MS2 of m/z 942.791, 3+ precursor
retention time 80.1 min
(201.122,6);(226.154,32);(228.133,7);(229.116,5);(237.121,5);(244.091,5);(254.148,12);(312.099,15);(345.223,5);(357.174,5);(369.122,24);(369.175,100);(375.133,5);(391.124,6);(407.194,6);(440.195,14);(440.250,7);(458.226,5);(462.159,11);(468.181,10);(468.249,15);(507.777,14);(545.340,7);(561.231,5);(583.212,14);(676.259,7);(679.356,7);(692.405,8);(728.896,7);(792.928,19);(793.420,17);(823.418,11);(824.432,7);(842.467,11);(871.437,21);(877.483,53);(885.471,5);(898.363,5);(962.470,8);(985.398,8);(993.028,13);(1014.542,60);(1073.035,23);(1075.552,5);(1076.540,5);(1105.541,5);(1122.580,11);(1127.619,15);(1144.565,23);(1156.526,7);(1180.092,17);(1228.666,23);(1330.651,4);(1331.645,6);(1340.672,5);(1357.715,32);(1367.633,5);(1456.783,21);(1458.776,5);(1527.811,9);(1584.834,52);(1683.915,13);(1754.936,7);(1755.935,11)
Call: C(pyrocam)APGVDVC(cam)TEAVGAVETIHGQFSLAVR [medium, 70%]
Precursor neutral mass: 2825.351 Da
Ions assigned: 345.223 is y3 | 545.340 is y5 | 692.405 is y6 | 877.483 is y8 | 1014.542 is y9 | 507.777 is y9²⁺ | 1127.619 is y10 | 1228.666 is y11 | 1357.715 is y12 | 679.356 is y12²⁺ | 1456.783 is y13 | 728.896 is y13²⁺ | 1527.811 is y14 | 1584.834 is y15 | 792.928 is y15²⁺ | 1683.915 is y16 | 842.467 is y16²⁺ | 1754.936 is y17 | 993.028 is y19²⁺ | 1073.035 is y20²⁺ | 1122.580 is y21²⁺ | 1180.092 is y22²⁺ | 871.437 is y25³⁺ | 312.099 is b3 | 369.122 is b4 | 468.181 is b5 | 583.212 is b6 | 1340.672 is y12-NH3 | 440.195 is a5 | 201.122 is internal-SL | 228.133 is internal-AVG | 229.116 is internal-VE | 254.148 is internal-PGV | 357.174 is internal-EAVG | 369.175 is internal-PGVD | 375.133 is internal-DVC(cam) | 391.124 is internal-C(cam)TE | 1755.935 is y17 13C

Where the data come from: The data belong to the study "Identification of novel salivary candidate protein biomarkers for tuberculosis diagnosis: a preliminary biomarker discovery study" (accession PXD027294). The sample derives from Homo sapiens. Saliva from people presenting with symptoms suggestive of tuberculosis was profiled by label-free shotgun proteomics to find candidate diagnostic protein biomarkers. Eleven confirmed TB cases were age-matched with eleven patients with other respiratory diseases, and pooled TB and non-TB samples were also run. Experimental condition: material: saliva. Proteins were cut into peptides with trypsin. Acquired on Q Exactive with HCD.